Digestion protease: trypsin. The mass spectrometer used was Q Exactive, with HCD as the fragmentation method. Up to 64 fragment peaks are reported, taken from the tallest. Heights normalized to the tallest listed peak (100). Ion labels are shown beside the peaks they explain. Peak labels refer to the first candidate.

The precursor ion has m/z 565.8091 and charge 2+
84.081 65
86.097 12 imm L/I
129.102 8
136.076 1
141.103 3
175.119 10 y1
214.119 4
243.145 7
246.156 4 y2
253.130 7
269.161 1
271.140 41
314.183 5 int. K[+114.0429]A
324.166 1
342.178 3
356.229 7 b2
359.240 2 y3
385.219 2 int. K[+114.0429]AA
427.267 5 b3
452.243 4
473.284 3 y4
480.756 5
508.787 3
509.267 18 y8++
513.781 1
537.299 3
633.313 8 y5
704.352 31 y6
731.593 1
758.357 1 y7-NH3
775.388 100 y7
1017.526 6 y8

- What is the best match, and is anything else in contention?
  LK[+114.0429]AAC[+57.0215]NLAR (prob. 99%)

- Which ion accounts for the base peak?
  The m/z 775.388 peak is y7, meaning the last 7 residues (AACNLAR), charge 1+.

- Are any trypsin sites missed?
  No.

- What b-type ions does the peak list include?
  b2 and b3.

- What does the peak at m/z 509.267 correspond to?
  The ion at m/z 509.267 is y8++, corresponding to the last 8 residues (KAACNLAR), charge 2+.